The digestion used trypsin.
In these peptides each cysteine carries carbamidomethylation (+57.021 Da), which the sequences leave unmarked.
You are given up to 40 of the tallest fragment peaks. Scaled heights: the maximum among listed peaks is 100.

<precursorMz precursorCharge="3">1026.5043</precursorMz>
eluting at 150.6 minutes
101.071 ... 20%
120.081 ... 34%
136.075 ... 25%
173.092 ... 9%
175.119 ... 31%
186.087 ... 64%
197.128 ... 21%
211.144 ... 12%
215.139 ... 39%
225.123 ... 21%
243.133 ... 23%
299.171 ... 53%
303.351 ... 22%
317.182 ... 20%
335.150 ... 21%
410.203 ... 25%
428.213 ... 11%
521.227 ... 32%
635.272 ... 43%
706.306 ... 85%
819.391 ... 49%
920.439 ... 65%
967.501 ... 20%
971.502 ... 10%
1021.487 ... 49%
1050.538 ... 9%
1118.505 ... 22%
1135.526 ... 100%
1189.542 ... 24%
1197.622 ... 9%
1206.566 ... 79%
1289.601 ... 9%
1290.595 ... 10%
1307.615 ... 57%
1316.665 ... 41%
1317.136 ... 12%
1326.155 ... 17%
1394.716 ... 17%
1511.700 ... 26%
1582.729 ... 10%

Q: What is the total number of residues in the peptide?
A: Length: 27 residues.

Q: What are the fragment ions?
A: y1 at 175.119, y2 at 335.150, y3 at 521.227, y4 at 635.272, y5 at 706.306, y6 at 819.391, y6++ at 410.203, y7 at 920.439, y8 at 1021.487, y9 at 1135.526, y10 at 1206.566, y11 at 1307.615, y13 at 1511.700, y14 at 1582.729, b2 at 243.133, b4 at 428.213, b12 at 1394.716, y9-NH3 at 1118.505, y10-NH3 at 1189.542, y11-H2O at 1289.601, y11-NH3 at 1290.595, y23-NH3++ at 1317.136, b2-H2O at 225.123, a2 at 215.139, int(TA) at 173.092, int(GQ) at 186.087, int(PI) at 211.144, int(LGQ) at 299.171, imm(Q) at 101.071, imm(F) at 120.081

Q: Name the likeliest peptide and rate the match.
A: ELGQPIIMHDFLTAGFTANTTLANWCR
Match probability: 0.99

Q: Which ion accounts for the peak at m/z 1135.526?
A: The peak at m/z 1135.526 comes from y9, that is, the last 9 residues (NTTLANWCR), charge 1+.

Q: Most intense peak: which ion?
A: Peak at m/z 1135.526, assigned y9: the last 9 residues (NTTLANWCR), charge 1+.

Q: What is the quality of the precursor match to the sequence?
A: The calculated m/z is 1026.5039, so the error is +0.4 ppm.